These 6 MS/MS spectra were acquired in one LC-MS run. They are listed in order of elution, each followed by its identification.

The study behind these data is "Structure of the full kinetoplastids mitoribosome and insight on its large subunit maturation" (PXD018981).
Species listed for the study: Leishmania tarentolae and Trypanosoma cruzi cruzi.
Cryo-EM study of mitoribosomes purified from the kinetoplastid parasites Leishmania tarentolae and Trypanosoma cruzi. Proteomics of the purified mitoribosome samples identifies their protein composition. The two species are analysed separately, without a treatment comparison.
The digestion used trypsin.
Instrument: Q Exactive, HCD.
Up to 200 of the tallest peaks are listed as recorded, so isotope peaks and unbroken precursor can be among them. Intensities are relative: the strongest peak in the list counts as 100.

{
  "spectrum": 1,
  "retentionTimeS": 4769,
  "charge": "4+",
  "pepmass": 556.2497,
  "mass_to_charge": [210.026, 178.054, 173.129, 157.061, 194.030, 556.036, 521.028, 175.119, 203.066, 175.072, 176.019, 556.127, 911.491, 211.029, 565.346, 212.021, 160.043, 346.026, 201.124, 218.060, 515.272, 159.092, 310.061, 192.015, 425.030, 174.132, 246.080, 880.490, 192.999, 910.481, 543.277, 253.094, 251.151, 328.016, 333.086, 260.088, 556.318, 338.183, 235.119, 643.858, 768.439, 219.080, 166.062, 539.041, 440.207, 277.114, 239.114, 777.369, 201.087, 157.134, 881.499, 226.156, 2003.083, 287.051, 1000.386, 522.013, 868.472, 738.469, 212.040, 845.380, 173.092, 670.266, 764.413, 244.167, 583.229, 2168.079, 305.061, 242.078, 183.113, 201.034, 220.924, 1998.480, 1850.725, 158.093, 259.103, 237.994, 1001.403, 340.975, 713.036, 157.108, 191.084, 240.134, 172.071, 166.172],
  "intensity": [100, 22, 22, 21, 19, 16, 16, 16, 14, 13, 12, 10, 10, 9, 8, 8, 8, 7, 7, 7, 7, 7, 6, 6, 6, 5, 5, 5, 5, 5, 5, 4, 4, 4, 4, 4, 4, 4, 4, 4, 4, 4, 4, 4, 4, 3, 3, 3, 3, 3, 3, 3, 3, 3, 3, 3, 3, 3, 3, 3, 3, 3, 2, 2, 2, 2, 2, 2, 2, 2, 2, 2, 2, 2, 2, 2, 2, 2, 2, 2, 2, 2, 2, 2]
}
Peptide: SDGC[Carbamidomethyl]LHDSQHPWMRPGWR 0.90
Fragment ions: 175.12 = y1; 515.27 = y4; 543.28 = y8^2+; 203.07 = b2; 260.09 = b3; 670.27 = b6; 1000.39 = b9; 157.11 = y1-H2O; 158.09 = y1-NH3; 242.08 = b3-H2O; 175.07 = a2; 159.09 = immonium W

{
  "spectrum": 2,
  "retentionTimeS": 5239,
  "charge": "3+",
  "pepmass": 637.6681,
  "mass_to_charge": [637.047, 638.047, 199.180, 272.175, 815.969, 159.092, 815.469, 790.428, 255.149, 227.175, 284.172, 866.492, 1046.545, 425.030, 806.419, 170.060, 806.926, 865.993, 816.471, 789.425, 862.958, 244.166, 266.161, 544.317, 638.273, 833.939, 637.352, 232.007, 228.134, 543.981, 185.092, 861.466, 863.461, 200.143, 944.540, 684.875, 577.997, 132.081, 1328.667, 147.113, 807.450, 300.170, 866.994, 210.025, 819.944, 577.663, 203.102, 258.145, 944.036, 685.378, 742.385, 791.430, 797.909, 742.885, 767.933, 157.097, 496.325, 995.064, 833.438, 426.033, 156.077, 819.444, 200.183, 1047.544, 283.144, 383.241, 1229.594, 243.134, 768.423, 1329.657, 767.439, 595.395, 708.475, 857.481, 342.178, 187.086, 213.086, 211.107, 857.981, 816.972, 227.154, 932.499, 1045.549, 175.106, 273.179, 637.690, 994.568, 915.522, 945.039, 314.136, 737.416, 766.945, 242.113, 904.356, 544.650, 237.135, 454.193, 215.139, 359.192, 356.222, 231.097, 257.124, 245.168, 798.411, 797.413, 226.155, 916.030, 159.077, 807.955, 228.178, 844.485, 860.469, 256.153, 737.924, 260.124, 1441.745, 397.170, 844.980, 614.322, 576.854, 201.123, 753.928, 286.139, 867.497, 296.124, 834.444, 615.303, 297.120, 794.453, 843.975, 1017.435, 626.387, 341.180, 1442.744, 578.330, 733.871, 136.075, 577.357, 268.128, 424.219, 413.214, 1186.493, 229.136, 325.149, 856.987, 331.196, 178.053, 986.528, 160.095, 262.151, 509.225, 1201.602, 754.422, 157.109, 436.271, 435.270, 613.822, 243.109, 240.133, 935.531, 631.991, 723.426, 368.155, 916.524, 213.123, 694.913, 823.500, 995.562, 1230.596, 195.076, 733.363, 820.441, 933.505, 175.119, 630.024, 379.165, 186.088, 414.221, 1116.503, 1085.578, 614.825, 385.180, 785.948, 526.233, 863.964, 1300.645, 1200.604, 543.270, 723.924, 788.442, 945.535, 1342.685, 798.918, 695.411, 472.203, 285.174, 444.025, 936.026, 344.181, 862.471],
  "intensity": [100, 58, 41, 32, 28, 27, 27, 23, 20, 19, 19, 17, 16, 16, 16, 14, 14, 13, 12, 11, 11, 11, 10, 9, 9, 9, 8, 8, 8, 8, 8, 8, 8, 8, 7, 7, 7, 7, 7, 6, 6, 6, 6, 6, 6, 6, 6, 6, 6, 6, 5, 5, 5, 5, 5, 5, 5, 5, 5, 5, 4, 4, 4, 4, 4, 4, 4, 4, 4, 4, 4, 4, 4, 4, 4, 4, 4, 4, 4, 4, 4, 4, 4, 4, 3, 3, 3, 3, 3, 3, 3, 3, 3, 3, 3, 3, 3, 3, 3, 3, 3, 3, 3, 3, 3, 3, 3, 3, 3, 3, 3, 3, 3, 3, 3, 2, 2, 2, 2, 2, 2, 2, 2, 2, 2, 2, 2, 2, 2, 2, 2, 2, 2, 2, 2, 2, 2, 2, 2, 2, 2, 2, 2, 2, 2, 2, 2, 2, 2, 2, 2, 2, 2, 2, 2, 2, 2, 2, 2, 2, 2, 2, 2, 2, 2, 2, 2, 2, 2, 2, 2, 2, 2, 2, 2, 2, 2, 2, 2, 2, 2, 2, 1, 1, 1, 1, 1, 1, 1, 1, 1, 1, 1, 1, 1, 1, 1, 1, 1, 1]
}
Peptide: WLQDC[Carbamidomethyl]RQTDIVLVHK 0.99
Fragment ions: 147.11 = y1; 284.17 = y2; 383.24 = y3; 496.33 = y4; 595.40 = y5; 708.48 = y6; 823.50 = y7; 684.88 = y11^2+; 742.39 = y12^2+; 806.42 = y13^2+; 862.96 = y14^2+; 300.17 = b2; 266.16 = y2-H2O; 733.87 = y12-NH3^2+; 797.41 = y13-H2O^2+; 797.91 = y13-NH3^2+; 526.23 = b4-NH3; 1186.49 = b9-NH3; 272.18 = a2; 631.99 = parent-NH3^3+; 159.09 = immonium W; 160.10 = immonium W iso1; 273.18 = a2 iso1; 285.17 = y2 iso1; 685.38 = y11^2+ iso1; 742.89 = y12^2+ iso1; 798.41 = y13-NH3^2+ iso1; 798.92 = y13-NH3^2+ iso2; 806.93 = y13^2+ iso1; 863.46 = y14^2+ iso1; 863.96 = y14^2+ iso2
Probably mixed in: VQNAAPAADLFR (2+), giving 175.12 = y1; 228.13 = b2; 342.18 = b3; 413.21 = b4; 435.27 = y3; 789.43 = y7; 1045.55 = y10

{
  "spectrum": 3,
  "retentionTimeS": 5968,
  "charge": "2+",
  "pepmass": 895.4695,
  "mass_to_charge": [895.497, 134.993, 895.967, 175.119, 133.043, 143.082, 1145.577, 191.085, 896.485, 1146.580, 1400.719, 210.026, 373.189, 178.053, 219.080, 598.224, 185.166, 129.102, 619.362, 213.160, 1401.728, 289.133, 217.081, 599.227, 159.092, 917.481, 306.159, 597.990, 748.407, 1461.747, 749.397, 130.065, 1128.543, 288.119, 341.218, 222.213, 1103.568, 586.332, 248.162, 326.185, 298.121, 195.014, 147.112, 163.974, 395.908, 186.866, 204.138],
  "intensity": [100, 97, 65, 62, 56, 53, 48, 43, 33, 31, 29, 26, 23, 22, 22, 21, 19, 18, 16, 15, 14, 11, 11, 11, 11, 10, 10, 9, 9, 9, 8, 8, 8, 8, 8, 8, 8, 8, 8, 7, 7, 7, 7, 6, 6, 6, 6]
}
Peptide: VLC[Carbamidomethyl]PSLSERESLIMR 0.90
Fragment ions: 175.12 = y1; 306.16 = y2; 619.36 = y5; 748.41 = y6; 213.16 = b2; 373.19 = b3; 289.13 = y2-NH3; 1400.72 = y12-NH3; 185.17 = a2; 133.04 = immonium C(cam); 1401.73 = y12-NH3 iso1

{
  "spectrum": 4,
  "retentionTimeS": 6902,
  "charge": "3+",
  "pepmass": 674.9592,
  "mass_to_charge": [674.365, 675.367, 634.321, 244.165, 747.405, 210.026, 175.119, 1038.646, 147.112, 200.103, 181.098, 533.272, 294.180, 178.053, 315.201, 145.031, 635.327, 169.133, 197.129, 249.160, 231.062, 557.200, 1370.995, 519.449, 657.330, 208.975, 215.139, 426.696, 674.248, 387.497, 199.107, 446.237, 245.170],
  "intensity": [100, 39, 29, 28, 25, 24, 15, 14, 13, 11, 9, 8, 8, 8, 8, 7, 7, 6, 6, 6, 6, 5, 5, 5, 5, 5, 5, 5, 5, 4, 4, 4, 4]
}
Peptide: GAAQMDDEEDDVLTSMAPK 0.90
Fragment ions: 147.11 = y1; 244.17 = y2; 315.20 = y3; 446.24 = y4; 533.27 = y5; 634.32 = y6; 747.41 = y7; 200.10 = b3; 557.20 = b6-NH3; 197.13 = internal LT-H2O; 215.14 = internal LT; 231.06 = internal DD; 245.17 = y2 iso1; 635.33 = y6 iso1

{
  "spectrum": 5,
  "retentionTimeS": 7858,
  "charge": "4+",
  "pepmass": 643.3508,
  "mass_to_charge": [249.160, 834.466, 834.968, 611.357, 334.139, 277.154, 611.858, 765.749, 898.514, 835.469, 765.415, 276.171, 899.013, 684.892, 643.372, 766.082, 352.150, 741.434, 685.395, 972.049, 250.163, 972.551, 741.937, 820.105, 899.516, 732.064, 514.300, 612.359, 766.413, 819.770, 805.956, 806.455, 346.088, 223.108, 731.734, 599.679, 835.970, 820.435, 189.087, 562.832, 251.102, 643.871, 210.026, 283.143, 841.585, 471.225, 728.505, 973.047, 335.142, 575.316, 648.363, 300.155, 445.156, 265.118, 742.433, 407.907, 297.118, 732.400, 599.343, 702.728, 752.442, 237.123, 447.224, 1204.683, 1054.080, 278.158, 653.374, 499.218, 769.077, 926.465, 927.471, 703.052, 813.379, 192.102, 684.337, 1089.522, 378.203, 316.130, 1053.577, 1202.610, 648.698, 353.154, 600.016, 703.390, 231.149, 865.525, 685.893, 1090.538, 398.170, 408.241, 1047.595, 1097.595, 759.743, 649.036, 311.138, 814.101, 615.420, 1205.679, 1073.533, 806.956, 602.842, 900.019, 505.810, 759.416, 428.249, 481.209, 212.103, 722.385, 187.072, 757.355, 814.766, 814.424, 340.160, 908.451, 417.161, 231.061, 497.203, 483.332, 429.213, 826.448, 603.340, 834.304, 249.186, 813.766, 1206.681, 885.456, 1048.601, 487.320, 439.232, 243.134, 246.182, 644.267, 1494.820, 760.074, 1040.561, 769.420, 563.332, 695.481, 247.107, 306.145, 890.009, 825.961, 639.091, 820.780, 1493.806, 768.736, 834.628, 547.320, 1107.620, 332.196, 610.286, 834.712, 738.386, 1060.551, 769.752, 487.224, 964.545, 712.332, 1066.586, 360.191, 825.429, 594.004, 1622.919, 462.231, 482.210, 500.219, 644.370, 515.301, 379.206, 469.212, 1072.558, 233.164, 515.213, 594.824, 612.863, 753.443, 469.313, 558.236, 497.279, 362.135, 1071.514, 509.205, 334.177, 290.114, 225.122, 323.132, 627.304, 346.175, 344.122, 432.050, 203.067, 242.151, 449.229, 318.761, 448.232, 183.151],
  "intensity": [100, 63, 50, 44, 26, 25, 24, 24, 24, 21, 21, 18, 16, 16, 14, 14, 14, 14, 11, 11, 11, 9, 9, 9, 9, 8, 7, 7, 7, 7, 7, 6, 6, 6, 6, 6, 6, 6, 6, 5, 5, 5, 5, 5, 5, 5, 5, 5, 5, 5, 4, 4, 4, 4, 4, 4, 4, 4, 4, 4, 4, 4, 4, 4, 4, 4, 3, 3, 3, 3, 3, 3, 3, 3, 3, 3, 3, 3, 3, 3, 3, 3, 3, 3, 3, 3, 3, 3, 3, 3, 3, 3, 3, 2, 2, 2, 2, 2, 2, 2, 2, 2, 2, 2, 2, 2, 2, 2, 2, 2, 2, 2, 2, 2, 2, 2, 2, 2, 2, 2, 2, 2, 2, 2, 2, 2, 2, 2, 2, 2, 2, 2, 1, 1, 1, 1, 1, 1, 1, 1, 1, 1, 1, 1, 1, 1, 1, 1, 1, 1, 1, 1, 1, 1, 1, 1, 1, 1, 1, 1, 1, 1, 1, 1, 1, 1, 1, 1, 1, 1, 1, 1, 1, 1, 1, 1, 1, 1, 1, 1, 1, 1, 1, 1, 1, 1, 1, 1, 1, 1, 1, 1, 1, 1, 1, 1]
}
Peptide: LYTSYFKGELFPNQLVRPLER 0.99
Fragment ions: 514.30 = y4; 505.81 = y8^2+; 562.83 = y9^2+; 611.36 = y10^2+; 407.91 = y10^3+; 684.89 = y11^2+; 741.43 = y12^2+; 805.96 = y13^2+; 834.47 = y14^2+; 898.51 = y15^2+; 599.34 = y15^3+; 972.05 = y16^2+; 648.36 = y16^3+; 1053.58 = y17^2+; 702.73 = y17^3+; 731.73 = y18^3+; 765.42 = y19^3+; 819.77 = y20^3+; 277.15 = b2; 378.20 = b3; 1089.52 = b9; 1202.61 = b10; 653.37 = y5-NH3; 752.44 = y6-NH3; 865.53 = y7-NH3; 1107.62 = y9-NH3; 1204.68 = y10-NH3; 602.84 = y10-NH3^2+; 890.01 = y15-NH3^2+; 360.19 = b3-H2O; 447.22 = b4-H2O; 610.29 = b5-H2O; 757.36 = b6-H2O; 885.46 = b7-H2O; 1071.51 = b9-H2O; 249.16 = a2; 639.09 = parent-NH3^4+; 187.07 = internal GE; 189.09 = internal TS; 212.10 = internal PN; 223.11 = internal SY-CO; 225.12 = internal EL-H2O; 237.12 = internal YT-CO; 242.15 = internal QL; 243.13 = internal EL; 247.11 = internal YT-H2O; 251.10 = internal SY; 265.12 = internal YT; 276.17 = internal FK; 283.14 = internal YF-CO; 300.16 = internal GEL; 311.14 = internal YF; 334.14 = internal YTS-H2O; 340.16 = internal PNQ; 352.15 = internal YTS; 398.17 = internal SYF; 428.25 = internal KGEL; 439.23 = internal YFK; 462.23 = internal FKGE; 499.22 = internal TSYF; 515.21 = internal YTSY; 250.16 = a2 iso1; 278.16 = b2 iso1; 335.14 = internal YTS-H2O iso1; 353.15 = internal YTS iso1; 379.21 = b3 iso1; 408.24 = y10^3+ iso1; 500.22 = internal TSYF iso1; 515.30 = y4 iso1; 563.33 = y9^2+ iso1; 599.68 = y15^3+ iso1; 600.02 = y15^3+ iso2; 603.34 = y10-NH3^2+ iso1; 611.86 = y10^2+ iso1; 612.36 = y10^2+ iso2; 612.86 = y10^2+ iso3; 648.70 = y16^3+ iso1; 649.04 = y16^3+ iso2; 685.40 = y11^2+ iso1; 685.89 = y11^2+ iso2; 732.06 = y18^3+ iso1; 732.40 = y18^3+ iso2; 741.94 = y12^2+ iso1; 742.43 = y12^2+ iso2; 753.44 = y6-NH3 iso1; 765.75 = y19^3+ iso1; 766.08 = y19^3+ iso2; 766.41 = y19^3+ iso3; 806.46 = y13^2+ iso1; 806.96 = y13^2+ iso2; 820.11 = y20^3+ iso1; 820.44 = y20^3+ iso2; 834.97 = y14^2+ iso1; 835.47 = y14^2+ iso2; 835.97 = y14^2+ iso3; 899.01 = y15^2+ iso1; 899.52 = y15^2+ iso2; 900.02 = y15^2+ iso3; 972.55 = y16^2+ iso1; 973.05 = y16^2+ iso2; 1054.08 = y17^2+ iso1; 1205.68 = y10-NH3 iso1; 1206.68 = y10-NH3 iso2

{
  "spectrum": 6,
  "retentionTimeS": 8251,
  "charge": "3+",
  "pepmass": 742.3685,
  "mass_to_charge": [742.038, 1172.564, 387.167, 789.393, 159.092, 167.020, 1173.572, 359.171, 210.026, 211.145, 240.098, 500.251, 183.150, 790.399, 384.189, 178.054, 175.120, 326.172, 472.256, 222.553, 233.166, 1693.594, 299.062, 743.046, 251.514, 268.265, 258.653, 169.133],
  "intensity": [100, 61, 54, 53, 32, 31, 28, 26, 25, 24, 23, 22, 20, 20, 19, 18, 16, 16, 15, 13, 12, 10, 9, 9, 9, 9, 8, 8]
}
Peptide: [Gln->pyro-Glu]-QQFLEDPLVPGTQPVSEAMR 0.90
Fragment ions: 175.12 = y1; 789.39 = y7; 1172.56 = y11; 240.10 = b2; 387.17 = b3; 500.25 = b4; 359.17 = a3; 472.26 = a4; 183.15 = internal PL-CO; 211.15 = internal PL; 326.17 = internal DPL; 384.19 = internal PGTQ; 790.40 = y7 iso1; 1173.57 = y11 iso1